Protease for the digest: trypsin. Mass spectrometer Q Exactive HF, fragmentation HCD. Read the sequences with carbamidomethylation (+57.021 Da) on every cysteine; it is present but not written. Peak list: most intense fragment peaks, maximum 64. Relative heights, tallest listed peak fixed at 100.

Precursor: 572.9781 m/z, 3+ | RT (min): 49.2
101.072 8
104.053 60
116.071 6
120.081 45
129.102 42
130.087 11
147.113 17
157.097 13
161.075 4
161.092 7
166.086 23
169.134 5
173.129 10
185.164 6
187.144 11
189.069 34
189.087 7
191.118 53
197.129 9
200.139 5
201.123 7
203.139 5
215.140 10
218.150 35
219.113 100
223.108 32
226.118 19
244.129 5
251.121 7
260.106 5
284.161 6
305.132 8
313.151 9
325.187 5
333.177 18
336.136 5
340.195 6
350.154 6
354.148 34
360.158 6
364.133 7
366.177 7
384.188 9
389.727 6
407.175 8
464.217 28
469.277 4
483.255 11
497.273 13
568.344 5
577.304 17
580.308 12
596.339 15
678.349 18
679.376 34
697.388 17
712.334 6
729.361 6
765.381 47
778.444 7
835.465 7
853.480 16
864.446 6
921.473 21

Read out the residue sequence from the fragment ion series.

The precursor appears at m/z 572.9781 with charge 3+; its neutral mass is 1715.912 Da.

y ions read from the C-terminal end; the starting point is water plus a proton (19.018):
y1 147.113: +128.095 = K
y2 218.150: +71.037 = A
y3 333.177: +115.027 = D
y4 464.217: +131.040 = M
y5 577.304: +113.087 = L/I
y6 678.349: +101.045 = T
y7 765.381: +87.032 = S
y8 864.446: +99.065 = V
y9 921.473: +57.027 = G
From the end of the y ladder to the whole peptide (MH+): 795.45 = residues not identified by this step

The b ions, taken from the N-terminus, build up from a proton (1.007):
b2 197.129: +196.122 = a gap that may be P + V (this step gives no order)
b3 325.187: +128.058 = Q
b5 483.255: +158.068 = a gap that may be A + S, or G + T (this step gives no order)
b6 596.339: +113.084 = L/I
b7 697.388: +101.049 = T
b? 853.480: +156.092 = a gap that may be R, or G + V (this step gives no order)

b 697.388 plus y 921.473 differs from the neutral mass plus two protons by 99.07 = V

Reading, N- to C-terminus: [196.122 Da]Q[158.068 Da]LTVGVSTLMDAK (unresolved stretches are given as masses). Any L could be I.

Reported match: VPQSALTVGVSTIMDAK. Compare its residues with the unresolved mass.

VP accounts for the 196.122 gap (calc. 196.121).
SA accounts for the 158.068 gap (calc. 158.069).
The whole peptide comes to 1715.913 Da, against 1715.912 measured.

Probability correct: 99%
Annotation: 101.072: immonium Q, 104.053: immonium M, 129.102: y1-H2O, 130.087: y1-NH3, 147.113: y1, 169.134: a2, 197.129: b2, 200.139: y2-H2O, 201.123: y2-NH3, 218.150: y2, 226.118: internal GVS-H2O, 244.129: internal GVS, 313.151: internal PQS, 325.187: b3, 333.177: y3, 360.158: internal IMD, 384.188: internal PQSA, 464.217: y4, 483.255: b5, 497.273: internal PQSAL, 568.344: a6, 577.304: y5, 596.339: b6, 678.349: y6, 679.376: b7-H2O, 697.388: b7, 765.381: y7, 778.444: b8-H2O, 835.465: b9-H2O, 853.480: b9, 864.446: y8, 921.473: y9